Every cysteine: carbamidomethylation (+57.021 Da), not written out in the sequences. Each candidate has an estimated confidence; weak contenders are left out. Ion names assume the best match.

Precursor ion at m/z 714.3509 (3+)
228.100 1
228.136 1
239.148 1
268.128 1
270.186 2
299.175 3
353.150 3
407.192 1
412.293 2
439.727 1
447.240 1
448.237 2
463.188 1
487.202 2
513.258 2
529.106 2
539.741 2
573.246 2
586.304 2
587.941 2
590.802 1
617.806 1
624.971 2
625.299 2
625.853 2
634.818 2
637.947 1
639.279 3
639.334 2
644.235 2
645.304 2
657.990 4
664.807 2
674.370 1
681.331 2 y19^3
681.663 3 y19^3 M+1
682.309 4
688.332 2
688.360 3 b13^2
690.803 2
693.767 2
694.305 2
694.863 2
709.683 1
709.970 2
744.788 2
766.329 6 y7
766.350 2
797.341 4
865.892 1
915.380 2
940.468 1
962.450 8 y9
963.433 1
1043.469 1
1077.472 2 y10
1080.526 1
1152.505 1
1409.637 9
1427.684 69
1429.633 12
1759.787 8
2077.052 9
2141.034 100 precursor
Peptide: VAVISHDDKVDPVGACVGM[Oxidation]R
Confidence: 60%

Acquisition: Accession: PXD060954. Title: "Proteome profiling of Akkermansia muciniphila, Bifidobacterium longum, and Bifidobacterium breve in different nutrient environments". The sample comes from Akkermansia muciniphila ATCC BAA-835. Sample details: strain: ATCC BAA-835; treatment: monoculture; medium: BHI base medium; material: cell pellet; time: 24 h. Proteins were digested with trypsin. Data were collected on timsTOF Pro.